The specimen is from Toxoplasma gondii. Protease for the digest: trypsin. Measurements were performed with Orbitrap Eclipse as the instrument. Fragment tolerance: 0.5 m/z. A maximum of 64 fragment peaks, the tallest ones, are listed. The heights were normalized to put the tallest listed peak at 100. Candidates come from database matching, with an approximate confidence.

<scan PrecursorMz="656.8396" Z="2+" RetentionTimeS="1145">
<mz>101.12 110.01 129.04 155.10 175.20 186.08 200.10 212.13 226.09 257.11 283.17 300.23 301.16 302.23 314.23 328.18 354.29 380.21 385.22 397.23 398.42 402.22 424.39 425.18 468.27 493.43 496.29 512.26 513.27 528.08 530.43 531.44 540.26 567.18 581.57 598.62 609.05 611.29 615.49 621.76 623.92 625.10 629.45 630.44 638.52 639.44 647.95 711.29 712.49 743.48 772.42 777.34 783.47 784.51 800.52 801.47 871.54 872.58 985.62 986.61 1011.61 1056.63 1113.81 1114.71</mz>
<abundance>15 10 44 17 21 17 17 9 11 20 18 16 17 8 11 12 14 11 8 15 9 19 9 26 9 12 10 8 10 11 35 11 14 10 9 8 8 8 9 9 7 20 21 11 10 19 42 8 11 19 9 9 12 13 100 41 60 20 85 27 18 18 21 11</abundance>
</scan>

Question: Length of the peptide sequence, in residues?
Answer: The peptide is 14 residues long.

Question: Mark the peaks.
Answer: {"800.52": "y7", "985.62": "y9", "871.54": "y8", "129.04": "b2", "647.95": "precursor-H2O++", "801.47": "y7 13C", "530.43": "y4", "986.61": "y9 13C", "425.18": "b6-NH3", "175.20": "y1", "629.45": "y5", "872.58": "y8 13C", "257.11": "b4", "402.22": "y3", "743.48": "y6", "1056.63": "y10", "200.10": "b3", "300.23": "a5", "101.12": "a2", "493.43": "y9++", "783.47": "b10", "328.18": "b5", "630.44": "y5 13C", "531.44": "y4 13C", "496.29": "b7-NH3", "513.27": "b7", "512.26": "y4-H2O", "385.22": "y3-NH3"}

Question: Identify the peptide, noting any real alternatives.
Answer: GAAGANAGNVQNLR
ID confidence: near certain

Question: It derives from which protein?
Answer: RRM domain-containing protein (TGME49_206670, S8F8N1), residues 342 to 355.

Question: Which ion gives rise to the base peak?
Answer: Ion: y7. m/z: 800.52. Corresponds to the last 7 residues (GNVQNLR), charge 1+.